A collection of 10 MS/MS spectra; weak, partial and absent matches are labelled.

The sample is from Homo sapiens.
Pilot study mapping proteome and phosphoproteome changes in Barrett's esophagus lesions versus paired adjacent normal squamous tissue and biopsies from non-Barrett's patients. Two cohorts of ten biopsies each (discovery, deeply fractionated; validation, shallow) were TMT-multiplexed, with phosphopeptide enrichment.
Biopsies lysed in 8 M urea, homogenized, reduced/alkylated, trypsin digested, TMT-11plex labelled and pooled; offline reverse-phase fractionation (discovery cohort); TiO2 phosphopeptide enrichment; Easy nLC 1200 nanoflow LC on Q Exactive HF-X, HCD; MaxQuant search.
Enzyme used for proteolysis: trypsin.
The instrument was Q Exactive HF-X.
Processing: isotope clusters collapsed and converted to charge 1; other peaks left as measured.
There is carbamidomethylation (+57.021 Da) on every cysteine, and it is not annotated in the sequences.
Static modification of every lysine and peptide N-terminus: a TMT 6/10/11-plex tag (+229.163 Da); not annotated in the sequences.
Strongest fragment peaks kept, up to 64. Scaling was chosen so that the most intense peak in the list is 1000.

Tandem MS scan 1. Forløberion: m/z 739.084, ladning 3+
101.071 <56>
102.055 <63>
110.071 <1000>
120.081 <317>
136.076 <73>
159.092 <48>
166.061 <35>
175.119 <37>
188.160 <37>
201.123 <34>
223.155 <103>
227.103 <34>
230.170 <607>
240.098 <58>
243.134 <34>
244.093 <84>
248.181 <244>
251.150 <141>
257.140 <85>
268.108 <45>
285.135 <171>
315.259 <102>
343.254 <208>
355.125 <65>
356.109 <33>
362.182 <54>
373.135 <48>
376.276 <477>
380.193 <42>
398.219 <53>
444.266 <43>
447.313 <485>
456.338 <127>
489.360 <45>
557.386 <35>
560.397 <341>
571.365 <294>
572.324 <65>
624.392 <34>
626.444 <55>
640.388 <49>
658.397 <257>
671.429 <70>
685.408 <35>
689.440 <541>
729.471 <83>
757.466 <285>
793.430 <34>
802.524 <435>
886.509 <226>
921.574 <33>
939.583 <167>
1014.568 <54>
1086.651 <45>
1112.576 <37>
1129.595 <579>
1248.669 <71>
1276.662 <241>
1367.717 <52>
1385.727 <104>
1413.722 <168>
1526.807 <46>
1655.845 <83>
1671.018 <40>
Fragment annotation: 376.276 y1; 447.313 y2; 560.397 y3; 689.440 y4; 802.524 y5; 939.583 y6; 1086.651 y7; 343.254 b1; 456.338 b2; 571.365 b3; 658.397 b4; 757.466 b5; 886.509 b6; 1014.568 b7; 1129.595 b8; 1276.662 b9; 1413.722 b10; 1526.807 b11; 1655.845 b12; 671.429 y4-H2O; 921.574 y6-H2O; 640.388 b4-H2O; 1112.576 b8-NH3; 315.259 a1; 729.471 a5; 1248.669 a9; 1385.727 a10; 223.155 internal HL-CO; 243.134 internal LE; 244.093 internal QD; 251.150 internal HL; 257.140 internal FH-CO; 285.135 internal FH; 355.125 internal EQD-H2O; 362.182 internal HLE-H2O; 373.135 internal EQD; 380.193 internal HLE; 398.219 internal FHL; 101.071 immonium Q; 102.055 immonium E; 110.071 immonium H; 120.081 immonium F; 230.170 intact tag
Top candidate: LLDSVEQDFHLEIAK (99%)
Modified residues: only the fixed ones
Elemental formula: C95[13C]8H165N21[15N]2O30
Intensity explained: 88%
Species: Homo sapiens

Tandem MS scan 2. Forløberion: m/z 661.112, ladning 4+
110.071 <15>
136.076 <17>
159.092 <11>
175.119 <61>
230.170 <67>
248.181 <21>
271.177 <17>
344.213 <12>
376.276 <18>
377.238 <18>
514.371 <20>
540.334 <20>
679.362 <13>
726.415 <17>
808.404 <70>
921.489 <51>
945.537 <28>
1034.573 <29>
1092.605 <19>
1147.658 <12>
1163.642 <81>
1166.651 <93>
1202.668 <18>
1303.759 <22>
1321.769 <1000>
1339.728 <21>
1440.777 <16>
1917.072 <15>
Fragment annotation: 376.276 y1; 1202.668 y8; 1339.728 y9; 1440.777 y10; 344.213 b1; 540.334 b3; 726.415 b4; 110.071 immonium H; 136.076 immonium Y; 159.092 immonium W; 230.170 intact tag
Top candidate: NPVWYQALTHGLNEEQRK (90%)
Modified residues: only the fixed ones
Elemental formula: C113[13C]8H187N31[15N]2O33
Intensity explained: 13%
Species: Homo sapiens

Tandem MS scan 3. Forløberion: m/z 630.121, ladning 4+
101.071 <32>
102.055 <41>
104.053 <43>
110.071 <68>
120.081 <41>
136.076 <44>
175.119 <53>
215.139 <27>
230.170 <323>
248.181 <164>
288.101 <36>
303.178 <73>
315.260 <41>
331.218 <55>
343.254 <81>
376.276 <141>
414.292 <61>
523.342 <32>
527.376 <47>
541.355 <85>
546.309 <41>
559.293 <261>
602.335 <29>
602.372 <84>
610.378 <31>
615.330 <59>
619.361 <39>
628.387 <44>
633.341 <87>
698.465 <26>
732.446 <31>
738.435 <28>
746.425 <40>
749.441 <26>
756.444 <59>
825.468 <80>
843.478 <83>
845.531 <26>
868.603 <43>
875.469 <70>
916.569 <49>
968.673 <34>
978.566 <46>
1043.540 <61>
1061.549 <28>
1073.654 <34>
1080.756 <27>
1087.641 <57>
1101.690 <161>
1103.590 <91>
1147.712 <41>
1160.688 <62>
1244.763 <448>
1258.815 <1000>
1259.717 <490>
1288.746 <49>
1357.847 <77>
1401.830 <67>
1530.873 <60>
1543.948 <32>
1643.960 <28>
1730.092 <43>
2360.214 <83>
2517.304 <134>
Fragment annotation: 376.276 y1; 602.372 y3; 1147.712 y6; 1244.763 y7; 1357.847 y8; 1543.948 y10; 331.218 b1; 541.355 b3; 628.387 b4; 756.444 b5; 843.478 b6; 1061.549 b8; 523.342 b3-H2O; 610.378 b4-H2O; 738.435 b5-H2O; 825.468 b6-H2O; 1043.540 b8-H2O; 101.071 immonium Q; 102.055 immonium E; 104.053 immonium M; 230.170 intact tag
Top candidate: TPLSQSMSVLPTSKPEK (99%)
Modified residues: only the fixed ones
Elemental formula: C103[13C]12H196N23[15N]3O33S
Intensity explained: 31%
Species: Homo sapiens

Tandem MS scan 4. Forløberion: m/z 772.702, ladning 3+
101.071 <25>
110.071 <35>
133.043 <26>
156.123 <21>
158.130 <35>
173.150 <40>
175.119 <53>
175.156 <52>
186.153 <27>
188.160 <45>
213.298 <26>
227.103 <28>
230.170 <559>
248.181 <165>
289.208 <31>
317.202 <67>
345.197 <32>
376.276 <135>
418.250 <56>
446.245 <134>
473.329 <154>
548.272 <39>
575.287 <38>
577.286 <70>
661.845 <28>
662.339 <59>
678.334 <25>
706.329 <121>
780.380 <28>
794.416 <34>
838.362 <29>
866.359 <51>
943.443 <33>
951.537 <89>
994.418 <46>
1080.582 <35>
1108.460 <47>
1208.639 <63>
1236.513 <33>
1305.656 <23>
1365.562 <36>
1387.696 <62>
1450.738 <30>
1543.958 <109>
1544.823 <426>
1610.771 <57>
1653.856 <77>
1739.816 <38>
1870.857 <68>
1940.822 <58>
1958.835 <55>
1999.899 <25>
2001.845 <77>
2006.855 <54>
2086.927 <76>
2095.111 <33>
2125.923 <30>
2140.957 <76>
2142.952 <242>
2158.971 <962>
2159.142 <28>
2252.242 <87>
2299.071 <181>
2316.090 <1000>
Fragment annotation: 376.276 y1; 1870.857 y14; 1999.899 y15; 317.202 b1; 446.245 b2; 575.287 b3; 1940.822 b15; 289.208 a1; 418.250 a2; 2316.090 p; 101.071 immonium Q; 133.043 immonium C(cam); 230.170 intact tag
Top candidate: SEEDDM(+15.99)ILVSCQCAGK (90%)
Modified residues: oxidation on M6
Elemental formula: C88[13C]8H160N22[15N]2O35S3
Intensity explained: 34%
Species: Homo sapiens

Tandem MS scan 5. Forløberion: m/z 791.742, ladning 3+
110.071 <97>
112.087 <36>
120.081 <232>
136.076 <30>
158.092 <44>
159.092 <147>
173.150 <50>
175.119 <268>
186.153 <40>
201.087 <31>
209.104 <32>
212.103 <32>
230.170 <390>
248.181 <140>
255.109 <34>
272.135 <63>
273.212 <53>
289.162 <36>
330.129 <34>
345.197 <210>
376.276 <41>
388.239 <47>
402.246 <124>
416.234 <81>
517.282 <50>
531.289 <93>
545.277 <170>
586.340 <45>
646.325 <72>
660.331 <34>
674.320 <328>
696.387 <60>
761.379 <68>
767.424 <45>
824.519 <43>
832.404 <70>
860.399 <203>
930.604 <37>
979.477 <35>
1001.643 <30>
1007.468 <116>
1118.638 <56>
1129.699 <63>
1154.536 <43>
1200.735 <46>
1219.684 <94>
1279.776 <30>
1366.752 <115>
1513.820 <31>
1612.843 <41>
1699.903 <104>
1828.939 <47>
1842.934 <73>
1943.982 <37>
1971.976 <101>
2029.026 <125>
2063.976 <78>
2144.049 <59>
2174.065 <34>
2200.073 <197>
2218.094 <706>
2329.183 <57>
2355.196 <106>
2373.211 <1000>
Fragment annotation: 175.119 y1; 289.162 y2; 402.246 y3; 531.289 y4; 660.331 y5; 761.379 y6; 1118.638 y7; 1219.684 y8; 1366.752 y9; 1513.820 y10; 1699.903 y11; 1828.939 y12; 2029.026 y14; 345.197 b1; 416.234 b2; 545.277 b3; 674.320 b4; 860.399 b5; 1007.468 b6; 1154.536 b7; 1612.843 b9; 1842.934 b11; 1971.976 b12; 158.092 y1-NH3; 272.135 y2-NH3; 388.239 a2; 517.282 a3; 646.325 a4; 832.404 a5; 979.477 a6; 1943.982 a12; 2373.211 p; 201.087 internal AE; 330.129 internal AEE; 112.087 immonium R-NH3; 120.081 immonium F; 159.092 immonium W; 230.170 intact tag
Top candidate: DAEEWFFTKTEELNR (99%)
Modified residues: only the fixed ones
Elemental formula: C102[13C]8H163N23[15N]2O33
Intensity explained: 69%
Species: Homo sapiens

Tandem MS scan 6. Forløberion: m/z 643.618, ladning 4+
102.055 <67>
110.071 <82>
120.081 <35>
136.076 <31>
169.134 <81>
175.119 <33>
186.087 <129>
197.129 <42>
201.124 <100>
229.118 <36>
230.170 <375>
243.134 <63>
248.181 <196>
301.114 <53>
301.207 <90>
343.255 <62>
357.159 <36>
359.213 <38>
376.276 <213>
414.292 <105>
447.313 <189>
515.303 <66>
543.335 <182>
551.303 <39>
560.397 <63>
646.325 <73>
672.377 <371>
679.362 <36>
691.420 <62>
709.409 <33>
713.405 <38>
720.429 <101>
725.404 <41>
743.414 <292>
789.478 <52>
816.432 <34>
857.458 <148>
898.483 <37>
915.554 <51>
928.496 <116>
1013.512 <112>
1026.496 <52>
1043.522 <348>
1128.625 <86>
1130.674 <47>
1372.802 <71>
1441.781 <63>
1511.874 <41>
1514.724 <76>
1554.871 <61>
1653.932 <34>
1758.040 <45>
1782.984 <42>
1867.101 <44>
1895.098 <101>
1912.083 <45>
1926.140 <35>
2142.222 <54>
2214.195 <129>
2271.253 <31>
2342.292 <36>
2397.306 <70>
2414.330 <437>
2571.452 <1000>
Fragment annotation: 376.276 y1; 789.478 y4; 1130.674 y7; 1372.802 y9; 1926.140 y14; 2142.222 y16; 2271.253 y17; 301.207 b1; 646.325 b4; 816.432 b6; 1441.781 b11; 1554.871 b12; 1653.932 b13; 1782.984 b14; 1511.874 y10-NH3; 2571.452 p; 102.055 immonium E; 230.170 intact tag
Top candidate: AESEVANLRLELVEQERK (90%)
Modified residues: only the fixed ones
Elemental formula: C105[13C]8H193N29[15N]2O36
Intensity explained: 34%
Species: Homo sapiens

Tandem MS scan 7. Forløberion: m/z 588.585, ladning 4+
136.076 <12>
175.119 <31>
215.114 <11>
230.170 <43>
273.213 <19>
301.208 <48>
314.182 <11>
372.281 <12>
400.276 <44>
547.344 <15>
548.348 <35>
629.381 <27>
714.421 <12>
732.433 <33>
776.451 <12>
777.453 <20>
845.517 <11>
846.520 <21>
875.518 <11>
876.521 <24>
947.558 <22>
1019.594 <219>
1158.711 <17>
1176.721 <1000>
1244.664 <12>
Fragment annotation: 1244.664 b9; 776.451 b12-H2O 2+; 136.076 immonium Y; 230.170 intact tag
Top candidate: FSLVPHNYGLVLYENK (60%)

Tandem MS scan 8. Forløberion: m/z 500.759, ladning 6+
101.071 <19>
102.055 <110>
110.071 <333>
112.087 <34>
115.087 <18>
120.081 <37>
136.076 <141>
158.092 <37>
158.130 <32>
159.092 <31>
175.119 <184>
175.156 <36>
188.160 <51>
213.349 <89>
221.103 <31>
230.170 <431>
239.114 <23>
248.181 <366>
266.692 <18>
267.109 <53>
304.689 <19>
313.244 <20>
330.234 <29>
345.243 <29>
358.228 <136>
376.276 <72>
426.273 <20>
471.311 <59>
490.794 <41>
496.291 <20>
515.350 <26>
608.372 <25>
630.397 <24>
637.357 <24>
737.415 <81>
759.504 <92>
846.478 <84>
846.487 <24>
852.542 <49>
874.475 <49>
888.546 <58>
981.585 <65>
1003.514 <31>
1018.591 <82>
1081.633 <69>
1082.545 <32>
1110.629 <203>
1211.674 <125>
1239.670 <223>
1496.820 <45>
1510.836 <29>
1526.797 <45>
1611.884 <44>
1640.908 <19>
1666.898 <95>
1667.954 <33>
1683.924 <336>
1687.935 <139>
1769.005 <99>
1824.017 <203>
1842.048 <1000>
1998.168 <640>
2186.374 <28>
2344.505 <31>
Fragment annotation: 175.119 y1; 266.692 y2 2+; 1496.820 y10; 358.228 b1; 471.311 b2; 608.372 b3; 304.689 b3 2+; 737.415 b4; 874.475 b5; 1003.514 b6; 158.092 y1-NH3; 515.350 y2-NH3; 330.234 a1; 846.478 a5; 101.071 immonium Q; 102.055 immonium E; 110.071 immonium H; 112.087 immonium R-NH3; 136.076 immonium Y; 230.170 intact tag
Top candidate: QIHEHEQENELREQMSGYKR (90%)
Modified residues: only the fixed ones
Elemental formula: C121[13C]8H205N37[15N]2O41S
Intensity explained: 28%
Species: Homo sapiens

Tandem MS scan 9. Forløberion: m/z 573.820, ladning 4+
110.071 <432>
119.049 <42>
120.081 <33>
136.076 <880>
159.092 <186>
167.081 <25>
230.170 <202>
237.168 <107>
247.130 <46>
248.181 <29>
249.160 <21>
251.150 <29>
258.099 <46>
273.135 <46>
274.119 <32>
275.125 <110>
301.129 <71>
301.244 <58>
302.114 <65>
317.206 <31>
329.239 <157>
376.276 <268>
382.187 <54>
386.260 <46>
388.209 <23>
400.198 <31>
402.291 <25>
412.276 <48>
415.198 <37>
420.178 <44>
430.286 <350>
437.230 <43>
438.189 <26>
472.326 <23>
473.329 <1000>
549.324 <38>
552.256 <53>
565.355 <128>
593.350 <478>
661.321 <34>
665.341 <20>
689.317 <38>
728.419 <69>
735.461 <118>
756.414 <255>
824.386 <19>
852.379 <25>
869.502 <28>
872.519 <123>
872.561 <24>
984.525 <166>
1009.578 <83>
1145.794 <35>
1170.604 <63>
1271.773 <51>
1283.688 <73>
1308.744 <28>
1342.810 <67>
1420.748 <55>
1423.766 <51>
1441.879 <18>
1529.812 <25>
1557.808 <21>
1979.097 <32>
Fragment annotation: 376.276 y1; 473.329 y2; 237.168 y2 2+; 735.461 y4; 872.519 y5; 1009.578 y6; 1308.744 y8; 1423.766 y9; 329.239 b1; 430.286 b2; 593.350 b3; 756.414 b4; 869.502 b5; 984.525 b6; 1170.604 b7; 1283.688 b8; 1420.748 b9; 1557.808 b10; 412.276 b2-H2O; 301.244 a1; 402.291 a2; 565.355 a3; 728.419 a4; 1529.812 a10; 247.130 internal HH-CO; 251.150 internal IH; 273.135 internal HY-CO; 274.119 internal DW-CO; 275.125 internal HH; 301.129 internal HY; 302.114 internal DW; 388.209 internal IHH; 400.198 internal HYV; 415.198 internal LDW; 437.230 internal WIH; 438.189 internal HHY; 552.256 internal DWIH; 110.071 immonium H; 136.076 immonium Y; 159.092 immonium W; 230.170 intact tag
Top candidate: VTYYLDWIHHYVPK (99%)
Modified residues: only the fixed ones
Elemental formula: C107[13C]8H164N22[15N]2O25
Intensity explained: 88%

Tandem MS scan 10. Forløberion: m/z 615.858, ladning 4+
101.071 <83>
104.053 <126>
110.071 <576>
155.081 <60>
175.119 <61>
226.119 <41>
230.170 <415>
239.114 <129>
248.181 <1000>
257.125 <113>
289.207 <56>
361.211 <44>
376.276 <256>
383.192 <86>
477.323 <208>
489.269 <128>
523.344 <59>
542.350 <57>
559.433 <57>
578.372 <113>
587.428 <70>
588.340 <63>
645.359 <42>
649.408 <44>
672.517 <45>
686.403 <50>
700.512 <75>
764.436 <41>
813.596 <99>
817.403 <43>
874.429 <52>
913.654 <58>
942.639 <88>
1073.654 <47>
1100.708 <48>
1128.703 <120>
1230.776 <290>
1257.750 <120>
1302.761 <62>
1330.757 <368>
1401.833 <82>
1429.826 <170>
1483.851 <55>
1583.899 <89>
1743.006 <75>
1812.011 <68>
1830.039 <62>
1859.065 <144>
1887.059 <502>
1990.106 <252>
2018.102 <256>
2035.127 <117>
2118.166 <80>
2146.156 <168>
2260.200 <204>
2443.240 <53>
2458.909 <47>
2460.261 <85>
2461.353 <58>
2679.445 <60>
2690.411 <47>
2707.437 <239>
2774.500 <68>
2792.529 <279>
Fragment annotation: 376.276 y1; 477.323 y2; 578.372 y3; 649.408 y4; 764.436 y5; 361.211 b1; 489.269 b2; 588.340 b3; 645.359 b4; 817.403 b6; 874.429 b7; 1330.757 b9; 1429.826 b10; 1583.899 b12; 1812.011 b14; 1302.761 a9; 1401.833 a10; 383.192 internal PGID; 101.071 immonium Q; 104.053 immonium M; 230.170 intact tag
Top candidate: MQVGGDGVKVPGIDATTK (99%)
Modified residues: only the fixed ones
Elemental formula: C99[13C]12H189N24[15N]3O32S
Intensity explained: 29%
Species: Homo sapiens